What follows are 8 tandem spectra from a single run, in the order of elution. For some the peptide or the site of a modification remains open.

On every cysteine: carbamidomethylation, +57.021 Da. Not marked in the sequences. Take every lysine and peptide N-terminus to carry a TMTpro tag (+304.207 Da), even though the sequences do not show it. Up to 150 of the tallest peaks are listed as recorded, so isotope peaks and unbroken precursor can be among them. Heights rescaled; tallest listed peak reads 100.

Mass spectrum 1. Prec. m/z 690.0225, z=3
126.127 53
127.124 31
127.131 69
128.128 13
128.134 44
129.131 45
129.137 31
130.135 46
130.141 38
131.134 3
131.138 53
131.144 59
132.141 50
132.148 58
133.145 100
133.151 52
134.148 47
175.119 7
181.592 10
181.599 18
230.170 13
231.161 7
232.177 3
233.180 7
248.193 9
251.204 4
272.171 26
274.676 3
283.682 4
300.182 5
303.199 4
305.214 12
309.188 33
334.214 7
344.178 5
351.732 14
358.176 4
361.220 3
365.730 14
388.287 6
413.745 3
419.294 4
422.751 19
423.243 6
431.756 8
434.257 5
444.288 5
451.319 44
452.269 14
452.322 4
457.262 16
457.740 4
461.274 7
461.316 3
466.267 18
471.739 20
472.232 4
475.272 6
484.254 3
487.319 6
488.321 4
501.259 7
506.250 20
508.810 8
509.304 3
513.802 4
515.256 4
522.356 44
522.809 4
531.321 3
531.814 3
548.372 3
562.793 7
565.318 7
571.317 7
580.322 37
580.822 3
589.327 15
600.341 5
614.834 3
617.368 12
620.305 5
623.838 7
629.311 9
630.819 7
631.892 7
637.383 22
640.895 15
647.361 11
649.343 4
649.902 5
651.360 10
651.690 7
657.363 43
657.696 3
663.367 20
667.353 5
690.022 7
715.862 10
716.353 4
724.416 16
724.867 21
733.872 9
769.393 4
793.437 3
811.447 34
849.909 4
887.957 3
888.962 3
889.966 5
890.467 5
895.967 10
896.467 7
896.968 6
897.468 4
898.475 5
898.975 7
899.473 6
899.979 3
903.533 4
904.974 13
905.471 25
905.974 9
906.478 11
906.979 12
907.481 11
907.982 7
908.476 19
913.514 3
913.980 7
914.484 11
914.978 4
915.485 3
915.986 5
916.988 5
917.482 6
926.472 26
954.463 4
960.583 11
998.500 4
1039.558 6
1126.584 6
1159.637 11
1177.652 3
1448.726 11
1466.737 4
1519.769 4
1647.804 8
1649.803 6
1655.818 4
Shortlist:
- RSS(ph)LNSINSSDAK isolated at M+1	tentative, 50%
- RS(ph)SLNSINSSDAK isolated at M+1	doubtful, 10%
The peaks do not settle the modification site.
Assignments, assuming the first:
reporter: 126.127
reporter: 127.124
reporter: 127.131
reporter: 128.128
reporter: 128.134
reporter: 129.131
reporter: 129.137
reporter: 130.135
reporter: 130.141
reporter: 131.134
reporter: 131.138
reporter: 131.144
reporter: 132.141
reporter: 132.148
reporter: 133.145
reporter: 133.151
reporter: 134.148
b1++: 231.161
b2++: 274.676
whole tag: 305.214
b3-H3PO4++: 309.188
b3++: 358.176
b4-H3PO4++: 365.730
b5-H3PO4++: 422.751
y1: 451.319
y1 iso1: 452.322
b1: 461.316
b6-H3PO4++: 466.267
b5++: 471.739
b6-H2O++: 506.250
b6++: 515.256
y2: 522.356
b7-H3PO4++: 522.809
b2-NH3: 531.321
b7-H2O++: 562.793
b3-H3PO4: 617.368
b8-NH3++: 620.305
y3: 637.383
y4: 724.416
y5-H2O: 793.437
y5: 811.447

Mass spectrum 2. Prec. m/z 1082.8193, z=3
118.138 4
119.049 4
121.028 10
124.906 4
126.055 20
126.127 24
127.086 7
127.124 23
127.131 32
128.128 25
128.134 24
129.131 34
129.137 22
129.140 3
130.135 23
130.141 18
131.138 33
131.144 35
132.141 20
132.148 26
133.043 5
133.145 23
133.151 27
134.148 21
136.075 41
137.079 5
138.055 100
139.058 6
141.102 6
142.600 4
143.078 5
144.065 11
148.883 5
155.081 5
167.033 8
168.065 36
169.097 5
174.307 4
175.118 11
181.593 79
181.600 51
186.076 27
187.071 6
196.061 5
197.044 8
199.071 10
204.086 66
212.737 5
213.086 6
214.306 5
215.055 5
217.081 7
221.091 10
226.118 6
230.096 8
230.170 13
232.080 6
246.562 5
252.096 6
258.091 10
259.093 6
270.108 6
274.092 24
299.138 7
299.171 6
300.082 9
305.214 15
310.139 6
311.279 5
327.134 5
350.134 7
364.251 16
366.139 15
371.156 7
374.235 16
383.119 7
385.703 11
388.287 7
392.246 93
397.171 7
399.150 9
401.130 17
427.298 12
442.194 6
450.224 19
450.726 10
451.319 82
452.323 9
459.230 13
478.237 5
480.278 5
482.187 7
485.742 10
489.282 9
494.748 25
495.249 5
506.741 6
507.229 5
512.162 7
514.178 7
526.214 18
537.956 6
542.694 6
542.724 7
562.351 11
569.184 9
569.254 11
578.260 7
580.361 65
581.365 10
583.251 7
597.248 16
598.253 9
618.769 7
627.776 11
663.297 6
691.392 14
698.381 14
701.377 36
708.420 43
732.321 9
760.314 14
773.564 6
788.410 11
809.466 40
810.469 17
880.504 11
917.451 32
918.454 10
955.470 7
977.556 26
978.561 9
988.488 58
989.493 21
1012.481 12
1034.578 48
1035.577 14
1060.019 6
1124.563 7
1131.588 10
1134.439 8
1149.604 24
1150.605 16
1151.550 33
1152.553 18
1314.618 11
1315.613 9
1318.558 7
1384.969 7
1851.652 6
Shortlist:
- SPPDSEAYYGETDS(ph)DVDGPATQEK	tentative, 60%
- SPPDSEAYYGET(ph)DSDVDGPATQEK	tentative, 40%
The peaks do not settle the modification site.
Assignments, assuming the first:
reporter: 126.127
GP-CO internal: 127.086
reporter: 127.124
reporter: 127.131
reporter: 128.128
reporter: 128.134
reporter: 129.131
reporter: 129.137
reporter: 129.140
reporter: 130.135
reporter: 130.141
reporter: 131.138
reporter: 131.144
reporter: 132.141
reporter: 132.148
reporter: 133.145
reporter: 133.151
reporter: 134.148
imm(Y): 136.075
imm(Y) iso1: 137.079
PA-CO internal: 141.102
GP internal: 155.081
PA internal: 169.097
GE internal: 187.071
SE-H2O internal: 199.071
PD internal: 213.086
SE internal: 217.081
YG internal: 221.091
GPA internal: 226.118
DGP internal: 270.108
YY-CO internal: 299.138
whole tag: 305.214
PPD internal: 310.139
YY internal: 327.134
YGE internal: 350.134
a1: 364.251
b1: 392.246
PPDS internal: 397.171
y1: 451.319
y1 iso1: 452.323
y6-H2O++: 480.278
y6++: 489.282
PPDSE internal: 526.214
y2-H2O: 562.351
y2: 580.361
y2 iso1: 581.365
PPDSEA internal: 597.248
PPDSEA internal iso1: 598.253
y3-NH3: 691.392
b4: 701.377
y3: 708.420
b5: 788.410
y4: 809.466
y4 iso1: 810.469
y5: 880.504
b6: 917.451
b6 iso1: 918.454
y6: 977.556
y6 iso1: 978.561
b7: 988.488
b7 iso1: 989.493
y7: 1034.578
y7 iso1: 1035.577
y8-H2O: 1131.588
y8: 1149.604
y8 iso1: 1150.605
b8: 1151.550
b8 iso1: 1152.553
b9: 1314.618
b9 iso1: 1315.613

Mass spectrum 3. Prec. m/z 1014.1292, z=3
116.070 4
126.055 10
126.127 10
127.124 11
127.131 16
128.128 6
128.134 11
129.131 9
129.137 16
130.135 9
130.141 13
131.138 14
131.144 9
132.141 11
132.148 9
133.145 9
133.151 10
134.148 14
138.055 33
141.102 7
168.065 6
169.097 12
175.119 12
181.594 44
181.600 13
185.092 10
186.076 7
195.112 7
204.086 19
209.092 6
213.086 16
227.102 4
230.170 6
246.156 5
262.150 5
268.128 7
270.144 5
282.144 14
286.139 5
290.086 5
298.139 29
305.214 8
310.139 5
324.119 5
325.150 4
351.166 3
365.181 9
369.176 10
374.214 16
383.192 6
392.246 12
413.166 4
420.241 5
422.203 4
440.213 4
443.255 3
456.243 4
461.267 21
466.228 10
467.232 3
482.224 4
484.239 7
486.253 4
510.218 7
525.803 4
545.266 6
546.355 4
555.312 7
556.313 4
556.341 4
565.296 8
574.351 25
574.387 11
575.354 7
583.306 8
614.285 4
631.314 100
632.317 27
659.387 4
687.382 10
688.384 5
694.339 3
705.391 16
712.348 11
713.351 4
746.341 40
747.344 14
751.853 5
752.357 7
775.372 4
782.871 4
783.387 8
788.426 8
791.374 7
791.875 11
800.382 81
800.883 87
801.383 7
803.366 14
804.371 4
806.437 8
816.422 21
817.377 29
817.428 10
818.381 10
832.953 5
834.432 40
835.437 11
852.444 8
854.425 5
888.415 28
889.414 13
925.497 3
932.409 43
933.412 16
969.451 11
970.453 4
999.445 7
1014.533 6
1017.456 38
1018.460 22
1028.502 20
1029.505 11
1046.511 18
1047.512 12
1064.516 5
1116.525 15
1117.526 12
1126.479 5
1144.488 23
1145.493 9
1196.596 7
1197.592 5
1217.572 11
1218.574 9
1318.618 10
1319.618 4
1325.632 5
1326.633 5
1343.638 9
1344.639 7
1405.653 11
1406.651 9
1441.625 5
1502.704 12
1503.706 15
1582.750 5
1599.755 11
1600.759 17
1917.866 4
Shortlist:
- SS(ph)LMEPDPAEPPSTTVEAAN(deam)GAEQAR	fairly confident, 90%
Assignments:
reporter: 126.127
reporter: 127.124
reporter: 127.131
reporter: 128.128
reporter: 128.134
reporter: 129.131
reporter: 129.137
reporter: 130.135
reporter: 130.141
reporter: 131.138
reporter: 131.144
reporter: 132.141
reporter: 132.148
reporter: 133.145
reporter: 133.151
reporter: 134.148
PA-CO internal: 141.102
PA internal: 169.097
y1: 175.119
PS internal: 185.092
PP internal: 195.112
EP-H2O internal: 209.092
PD internal: 213.086
EP internal: 227.102
y2: 246.156
PST-H2O internal: 268.128
PPS internal: 282.144
PST internal: 286.139
PAE internal: 298.139
whole tag: 305.214
PDP internal: 310.139
y3: 374.214
PPST internal: 383.192
b1: 392.246
DPAE internal: 413.166
b2-H3PO4: 461.267
PPSTT internal: 484.239
PSTTV internal: 486.253
PDPAE internal: 510.218
b3-H3PO4: 574.351
b3-H3PO4 iso1: 575.354
PPSTTV internal: 583.306
y6-NH3: 614.285
y6: 631.314
y6 iso1: 632.317
b4-H3PO4: 705.391
y7: 746.341
y7 iso1: 747.344
y15++: 751.853
y15++ iso1: 752.357
a4: 775.372
y16-H2O++: 791.374
y16-NH3++: 791.875
y16++: 800.382
y16++ iso1: 800.883
y16++ iso2: 801.383
b4: 803.366
b4 iso1: 804.371
y8: 817.377
y8 iso1: 818.381
b5-H3PO4: 834.432
b5-H3PO4 iso1: 835.437
y9: 888.415
y9 iso1: 889.414
b5: 932.409
b5 iso1: 933.412
y10-H2O: 999.445
y10: 1017.456
y10 iso1: 1018.460
b7-H3PO4: 1046.511
b7-H3PO4 iso1: 1047.512
y11: 1116.525
y11 iso1: 1117.526
b7-H2O: 1126.479
b7: 1144.488
b7 iso1: 1145.493
y12: 1217.572
y12 iso1: 1218.574
y13: 1318.618
y13 iso1: 1319.618
b10-H3PO4: 1343.638
b10-H3PO4 iso1: 1344.639
y14: 1405.653
y14 iso1: 1406.651
b10: 1441.625
y15: 1502.704
y15 iso1: 1503.706
y16: 1599.755
y16 iso1: 1600.759

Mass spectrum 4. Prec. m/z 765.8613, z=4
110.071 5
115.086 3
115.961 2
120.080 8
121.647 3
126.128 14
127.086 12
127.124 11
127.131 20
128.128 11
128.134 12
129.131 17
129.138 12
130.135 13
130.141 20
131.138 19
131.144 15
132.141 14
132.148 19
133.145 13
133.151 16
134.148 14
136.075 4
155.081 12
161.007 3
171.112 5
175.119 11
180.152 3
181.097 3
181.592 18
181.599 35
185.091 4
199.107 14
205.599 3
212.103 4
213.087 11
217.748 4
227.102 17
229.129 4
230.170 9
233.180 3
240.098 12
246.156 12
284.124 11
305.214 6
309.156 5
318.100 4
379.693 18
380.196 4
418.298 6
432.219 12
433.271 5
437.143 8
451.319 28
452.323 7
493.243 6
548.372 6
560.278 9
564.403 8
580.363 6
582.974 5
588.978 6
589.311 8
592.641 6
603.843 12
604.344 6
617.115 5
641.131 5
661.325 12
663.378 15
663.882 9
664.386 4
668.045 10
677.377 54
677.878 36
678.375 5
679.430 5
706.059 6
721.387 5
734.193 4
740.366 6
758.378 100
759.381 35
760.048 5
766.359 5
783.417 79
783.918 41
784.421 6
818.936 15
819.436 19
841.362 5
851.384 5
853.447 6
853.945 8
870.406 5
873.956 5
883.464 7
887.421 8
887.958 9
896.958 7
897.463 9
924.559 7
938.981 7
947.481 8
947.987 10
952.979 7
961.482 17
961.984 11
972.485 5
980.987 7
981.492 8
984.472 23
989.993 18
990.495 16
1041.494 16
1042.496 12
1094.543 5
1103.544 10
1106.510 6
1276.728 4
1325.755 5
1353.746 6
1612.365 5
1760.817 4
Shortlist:
- IVERPYSGFPDAS(ph)SEGPEPTQGEAR	leaning, 80%
- IVERPYSGFPDASS(ph)EGPEPTQGEAR	doubtful, 15%
The peaks do not settle the modification site.
Assignments, assuming the first:
imm(F): 120.080
reporter: 126.128
GP-CO internal: 127.086
reporter: 127.124
reporter: 127.131
reporter: 128.128
reporter: 128.134
reporter: 129.131
reporter: 129.138
reporter: 130.135
reporter: 130.141
reporter: 131.138
reporter: 131.144
reporter: 132.141
reporter: 132.148
reporter: 133.145
reporter: 133.151
reporter: 134.148
imm(Y): 136.075
GP internal: 155.081
PT-CO internal: 171.112
y1: 175.119
PT-H2O internal: 181.097
PD-CO internal: 185.091
PT internal: 199.107
PD internal: 213.087
PE internal: 227.102
y2-NH3: 229.129
y2: 246.156
PDA internal: 284.124
whole tag: 305.214
y7++: 379.693
y7++ iso1: 380.196
b1: 418.298
y4: 432.219
y5: 560.278
b8++: 603.843
b8++ iso1: 604.344
y6: 661.325
b9++: 677.377
b9++ iso1: 677.878
b9++ iso2: 678.375
y7-H2O: 740.366
y7: 758.378
y7 iso1: 759.381
b11++: 783.417
b11++ iso1: 783.918
b11++ iso2: 784.421
b12++: 818.936
b12++ iso1: 819.436
b13-H3PO4++: 853.447
b13-H3PO4++ iso1: 853.945
y8: 887.421
b14-H3PO4++: 896.958
b14-H3PO4++ iso1: 897.463
b15-H3PO4++: 961.482
b15-H3PO4++ iso1: 961.984
y9: 984.472
b16-H3PO4++: 989.993
b16-H3PO4++ iso1: 990.495
y10: 1041.494
y10 iso1: 1042.496
a9: 1325.755
b9: 1353.746

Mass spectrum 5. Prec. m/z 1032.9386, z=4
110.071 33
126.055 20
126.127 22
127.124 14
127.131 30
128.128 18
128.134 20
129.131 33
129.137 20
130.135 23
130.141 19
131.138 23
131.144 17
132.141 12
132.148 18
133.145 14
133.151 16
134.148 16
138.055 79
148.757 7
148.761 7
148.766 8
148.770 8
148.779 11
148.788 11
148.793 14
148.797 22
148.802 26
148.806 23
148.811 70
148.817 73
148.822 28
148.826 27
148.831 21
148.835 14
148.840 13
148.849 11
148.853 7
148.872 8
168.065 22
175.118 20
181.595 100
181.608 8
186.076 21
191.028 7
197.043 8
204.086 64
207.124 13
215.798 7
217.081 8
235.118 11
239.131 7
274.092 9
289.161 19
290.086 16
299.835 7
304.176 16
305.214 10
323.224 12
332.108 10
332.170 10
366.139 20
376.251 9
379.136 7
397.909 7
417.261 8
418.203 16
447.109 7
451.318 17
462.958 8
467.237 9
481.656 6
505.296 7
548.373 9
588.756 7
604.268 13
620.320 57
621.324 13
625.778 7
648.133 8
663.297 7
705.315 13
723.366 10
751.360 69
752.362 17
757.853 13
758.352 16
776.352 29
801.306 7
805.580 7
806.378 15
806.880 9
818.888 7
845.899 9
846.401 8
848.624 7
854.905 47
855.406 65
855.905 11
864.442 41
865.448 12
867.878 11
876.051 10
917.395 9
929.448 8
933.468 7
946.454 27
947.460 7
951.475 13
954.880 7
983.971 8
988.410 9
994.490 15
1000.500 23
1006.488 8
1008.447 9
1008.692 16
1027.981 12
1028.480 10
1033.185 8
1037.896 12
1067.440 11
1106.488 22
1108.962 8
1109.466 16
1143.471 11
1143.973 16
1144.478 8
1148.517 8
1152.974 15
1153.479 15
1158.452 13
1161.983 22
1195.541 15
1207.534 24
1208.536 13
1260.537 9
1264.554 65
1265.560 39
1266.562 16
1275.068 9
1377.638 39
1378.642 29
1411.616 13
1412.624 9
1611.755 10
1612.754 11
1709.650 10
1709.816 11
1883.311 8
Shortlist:
- AEDMLSEDTDADHGS(ph)DTGTSPPHLGTCGLATGEENR isolated at M+1	fairly confident, 90%
Assignments:
imm(H): 110.071
reporter: 126.127
reporter: 127.124
reporter: 127.131
reporter: 128.128
reporter: 128.134
reporter: 129.131
reporter: 129.137
reporter: 130.135
reporter: 130.141
reporter: 131.138
reporter: 131.144
reporter: 132.141
reporter: 132.148
reporter: 133.145
reporter: 133.151
reporter: 134.148
y1: 175.118
y2: 289.161
whole tag: 305.214
SED internal: 332.108
PPH internal: 332.170
b1: 376.251
y3: 418.203
b2: 505.296
y5: 604.268
b3: 620.320
b3 iso1: 621.324
y6: 705.315
a4: 723.366
b4: 751.360
b4 iso1: 752.362
y14++: 757.853
y14++ iso1: 758.352
y7: 776.352
y15++: 806.378
y15++ iso1: 806.880
y16-H2O++: 845.899
y16-H2O++ iso1: 846.401
y16++: 854.905
y16++ iso1: 855.406
y16++ iso2: 855.905
b5: 864.442
b5 iso1: 865.448
b13++: 867.878
b6-H2O: 933.468
y9: 946.454
y9 iso1: 947.460
b6: 951.475
b16-H3PO4++: 988.410
y20++: 1027.981
y20++ iso1: 1028.480
b18-H3PO4++: 1067.440
y10: 1106.488
y23-H3PO4++: 1148.517
b8: 1195.541
y11: 1207.534
y11 iso1: 1208.536
y12: 1264.554
y12 iso1: 1265.560
y12 iso2: 1266.562
y13: 1377.638
y13 iso1: 1378.642
b10: 1411.616
b10 iso1: 1412.624
y15: 1611.755
y15 iso1: 1612.754

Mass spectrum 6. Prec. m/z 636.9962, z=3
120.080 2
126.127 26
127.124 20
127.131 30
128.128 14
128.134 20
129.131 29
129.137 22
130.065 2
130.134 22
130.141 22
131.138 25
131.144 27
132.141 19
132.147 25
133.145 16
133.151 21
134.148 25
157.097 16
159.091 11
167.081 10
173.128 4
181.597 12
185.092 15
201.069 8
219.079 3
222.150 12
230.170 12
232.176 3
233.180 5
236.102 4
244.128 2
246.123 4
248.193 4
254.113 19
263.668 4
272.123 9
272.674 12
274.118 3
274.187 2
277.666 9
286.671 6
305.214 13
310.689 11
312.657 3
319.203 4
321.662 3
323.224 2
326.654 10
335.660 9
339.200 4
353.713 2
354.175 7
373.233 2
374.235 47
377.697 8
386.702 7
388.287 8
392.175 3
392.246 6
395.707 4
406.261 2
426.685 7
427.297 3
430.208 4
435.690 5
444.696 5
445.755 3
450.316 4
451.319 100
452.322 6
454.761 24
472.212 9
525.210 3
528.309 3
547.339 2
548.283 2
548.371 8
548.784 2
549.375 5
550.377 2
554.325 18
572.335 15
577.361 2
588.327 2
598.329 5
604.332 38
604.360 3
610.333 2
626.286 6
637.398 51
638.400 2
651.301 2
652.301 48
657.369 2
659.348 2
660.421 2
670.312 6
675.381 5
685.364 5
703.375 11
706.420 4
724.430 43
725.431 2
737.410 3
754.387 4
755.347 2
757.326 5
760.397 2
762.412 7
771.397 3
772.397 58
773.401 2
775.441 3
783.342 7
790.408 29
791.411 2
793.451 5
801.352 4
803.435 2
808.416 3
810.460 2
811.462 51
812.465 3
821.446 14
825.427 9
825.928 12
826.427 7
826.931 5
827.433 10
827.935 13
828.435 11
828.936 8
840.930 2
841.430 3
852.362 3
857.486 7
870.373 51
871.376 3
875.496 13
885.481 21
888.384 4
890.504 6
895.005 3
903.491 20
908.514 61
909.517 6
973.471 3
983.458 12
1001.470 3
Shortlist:
- S(ph)PTMSLPSSWK	confident, 99%
Assignments:
reporter: 126.127
reporter: 127.124
reporter: 127.131
reporter: 128.128
reporter: 128.134
reporter: 129.131
reporter: 129.137
reporter: 130.134
reporter: 130.141
reporter: 131.138
reporter: 131.144
reporter: 132.141
reporter: 132.147
reporter: 133.145
reporter: 133.151
reporter: 134.148
PS-CO internal: 157.097
imm(W): 159.091
PS-H2O internal: 167.081
PS internal: 185.092
MS-H2O internal: 201.069
MS internal: 219.079
SW-CO internal: 246.123
PSS-H2O internal: 254.113
PSS internal: 272.123
SW internal: 274.118
whole tag: 305.214
y2-NH3++: 310.689
y2++: 319.203
y3-H2O++: 353.713
y5-H2O++: 445.755
y1: 451.319
y1 iso1: 452.322
y5++: 454.761
b1: 472.212
b3-H3PO4: 572.335
p-H3PO4+++: 604.332
b3-H2O: 652.301
b3: 670.312
b4-H3PO4: 703.375
y3-H2O: 706.420
y3: 724.430
y3 iso1: 725.431
b4-H2O: 783.342
b5-H3PO4: 790.408
b5-H3PO4 iso1: 791.411
y4-H2O: 793.451
b4: 801.352
y4: 811.462
y4 iso1: 812.465
b5-H2O: 870.373
b5-H2O iso1: 871.376
b5: 888.384
y5-H2O: 890.504
b6-H3PO4: 903.491
y5: 908.514
y5 iso1: 909.517
a6: 973.471
b6-H2O: 983.458
b6: 1001.470

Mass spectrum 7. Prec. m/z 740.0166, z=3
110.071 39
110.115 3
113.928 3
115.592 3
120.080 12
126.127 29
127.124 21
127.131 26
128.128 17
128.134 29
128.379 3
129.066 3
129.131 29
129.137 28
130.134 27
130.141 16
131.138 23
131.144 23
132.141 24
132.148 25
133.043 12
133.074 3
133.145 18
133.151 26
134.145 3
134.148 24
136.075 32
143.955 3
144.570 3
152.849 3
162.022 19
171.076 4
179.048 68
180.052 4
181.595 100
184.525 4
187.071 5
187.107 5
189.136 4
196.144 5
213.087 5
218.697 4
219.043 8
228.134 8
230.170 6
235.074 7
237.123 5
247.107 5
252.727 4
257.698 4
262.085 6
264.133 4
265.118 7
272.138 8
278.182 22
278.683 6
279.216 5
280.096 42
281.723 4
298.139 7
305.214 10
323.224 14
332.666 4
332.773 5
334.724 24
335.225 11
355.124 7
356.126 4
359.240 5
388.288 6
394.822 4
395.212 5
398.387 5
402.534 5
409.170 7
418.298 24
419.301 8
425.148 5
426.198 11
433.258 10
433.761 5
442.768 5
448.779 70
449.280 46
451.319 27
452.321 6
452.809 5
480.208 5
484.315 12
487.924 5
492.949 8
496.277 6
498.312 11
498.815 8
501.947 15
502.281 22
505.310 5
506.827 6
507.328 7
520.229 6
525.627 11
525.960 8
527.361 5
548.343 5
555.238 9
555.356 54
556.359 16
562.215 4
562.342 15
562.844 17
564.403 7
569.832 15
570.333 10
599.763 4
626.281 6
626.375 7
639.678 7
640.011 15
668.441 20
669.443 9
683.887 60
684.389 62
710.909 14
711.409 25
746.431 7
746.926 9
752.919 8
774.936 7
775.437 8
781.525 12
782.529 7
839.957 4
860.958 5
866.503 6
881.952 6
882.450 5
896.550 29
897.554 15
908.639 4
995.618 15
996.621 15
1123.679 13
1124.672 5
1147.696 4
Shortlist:
- LHIIDVQLS(ph)DAGEYTC	confident, 99%
Assignments:
imm(H): 110.071
reporter: 126.127
reporter: 127.124
reporter: 127.131
reporter: 128.128
reporter: 128.134
AG internal: 129.066
reporter: 129.131
reporter: 129.137
reporter: 130.134
reporter: 130.141
reporter: 131.138
reporter: 131.144
reporter: 132.141
reporter: 132.148
imm(C(cam)): 133.043
reporter: 133.145
reporter: 133.151
reporter: 134.145
reporter: 134.148
imm(Y): 136.075
y1: 179.048
y1 iso1: 180.052
DA internal: 187.071
VQ internal: 228.134
YT-CO internal: 237.123
YT-H2O internal: 247.107
y2-H2O: 262.085
YT internal: 265.118
b2++: 278.182
b2++ iso1: 278.683
y2: 280.096
whole tag: 305.214
b3++: 334.724
b3++ iso1: 335.225
b1: 418.298
b1 iso1: 419.301
y3-H2O: 425.148
b5++: 448.779
b5++ iso1: 449.280
b6++: 498.312
b6++ iso1: 498.815
a2: 527.361
y14+++: 555.238
b2: 555.356
b2 iso1: 556.359
b7++: 562.342
b7++ iso1: 562.844
b3: 668.441
b3 iso1: 669.443
b10-H3PO4++: 710.909
b11-H3PO4++: 746.431
b11-H3PO4++ iso1: 746.926
b12-H3PO4++: 774.936
b12-H3PO4++ iso1: 775.437
b4: 781.525
b4 iso1: 782.529
b5: 896.550
b5 iso1: 897.554
b6: 995.618
b6 iso1: 996.621
b7: 1123.679

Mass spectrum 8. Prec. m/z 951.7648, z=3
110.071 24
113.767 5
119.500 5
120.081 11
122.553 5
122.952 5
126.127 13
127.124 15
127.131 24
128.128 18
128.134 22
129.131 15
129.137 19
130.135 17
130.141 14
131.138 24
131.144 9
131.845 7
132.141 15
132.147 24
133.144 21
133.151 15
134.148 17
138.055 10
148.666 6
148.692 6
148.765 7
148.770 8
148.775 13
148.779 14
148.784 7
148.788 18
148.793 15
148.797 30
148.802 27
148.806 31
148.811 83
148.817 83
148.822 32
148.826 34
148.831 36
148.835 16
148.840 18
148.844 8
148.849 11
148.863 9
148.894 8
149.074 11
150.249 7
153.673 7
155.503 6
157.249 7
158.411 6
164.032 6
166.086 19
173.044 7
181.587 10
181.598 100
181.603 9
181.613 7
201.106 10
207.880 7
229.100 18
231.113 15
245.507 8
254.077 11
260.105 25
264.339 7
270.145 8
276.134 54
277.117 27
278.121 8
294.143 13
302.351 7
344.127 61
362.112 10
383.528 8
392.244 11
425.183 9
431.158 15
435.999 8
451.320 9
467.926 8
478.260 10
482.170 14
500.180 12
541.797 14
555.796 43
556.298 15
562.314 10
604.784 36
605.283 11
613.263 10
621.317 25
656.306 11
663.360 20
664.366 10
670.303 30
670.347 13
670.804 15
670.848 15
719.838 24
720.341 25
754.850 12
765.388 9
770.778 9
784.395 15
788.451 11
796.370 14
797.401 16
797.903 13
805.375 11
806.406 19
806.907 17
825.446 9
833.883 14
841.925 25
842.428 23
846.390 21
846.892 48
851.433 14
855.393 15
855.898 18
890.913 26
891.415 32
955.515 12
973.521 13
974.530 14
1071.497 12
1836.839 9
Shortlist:
- STST(ph)PNVHMVSTTAPMDSSLMQF	tentative, 45%
- STS(ph)TPNVHMVSTTAPMDSSLMQF	doubtful, 30%
- ST(ph)STPNVHMVSTTAPMDSSLMQF	doubtful, 10%
The peaks do not settle the modification site.
Assignments, assuming the first:
imm(H): 110.071
imm(F): 120.081
reporter: 126.127
reporter: 127.124
reporter: 127.131
reporter: 128.128
reporter: 128.134
reporter: 129.131
reporter: 129.137
reporter: 130.135
reporter: 130.141
reporter: 131.138
reporter: 131.144
reporter: 132.141
reporter: 132.147
reporter: 133.144
reporter: 133.151
reporter: 134.148
y1: 166.086
TAP internal: 270.145
y2-H2O: 276.134
y2-NH3: 277.117
y2-NH3 iso1: 278.121
y2: 294.143
PMD internal: 344.127
b1: 392.244
y3: 425.183
PMDS internal: 431.158
b8-H3PO4++: 555.796
b8-H3PO4++ iso1: 556.298
b3-H2O: 562.314
b8++: 604.784
b8++ iso1: 605.283
b9-H3PO4++: 621.317
b4-H3PO4: 663.360
b4-H3PO4 iso1: 664.366
b9++: 670.303
b9++ iso1: 670.804
b10-H3PO4++: 670.848
b10++: 719.838
b10++ iso1: 720.341
b13-H2O++: 855.393
b13-H2O++ iso1: 855.898
b14-H2O++: 890.913
b14-H2O++ iso1: 891.415
b7-H3PO4: 973.521
b7-H3PO4 iso1: 974.530
b7: 1071.497

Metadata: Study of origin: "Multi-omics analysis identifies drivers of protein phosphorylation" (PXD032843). The sample was taken from Mus musculus. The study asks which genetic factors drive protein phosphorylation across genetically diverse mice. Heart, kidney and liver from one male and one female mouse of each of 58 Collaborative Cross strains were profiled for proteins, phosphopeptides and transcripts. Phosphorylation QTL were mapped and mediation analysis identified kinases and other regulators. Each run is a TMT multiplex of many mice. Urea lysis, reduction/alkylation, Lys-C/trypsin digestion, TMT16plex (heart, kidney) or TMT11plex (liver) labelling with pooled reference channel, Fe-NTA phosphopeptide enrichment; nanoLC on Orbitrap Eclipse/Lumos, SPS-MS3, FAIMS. Recorded for this sample: strain: Collaborative Cross strains (mixed in multiplex); material: heart; treatment: fasted 6 hours; extract: Fe-NTA phosphopeptide enrichment; multiplexed samples: male and female mice of 58 Collaborative Cross strains plus pooled reference. Digestion: trypsin. The technique used to fragment the peptides was HCD.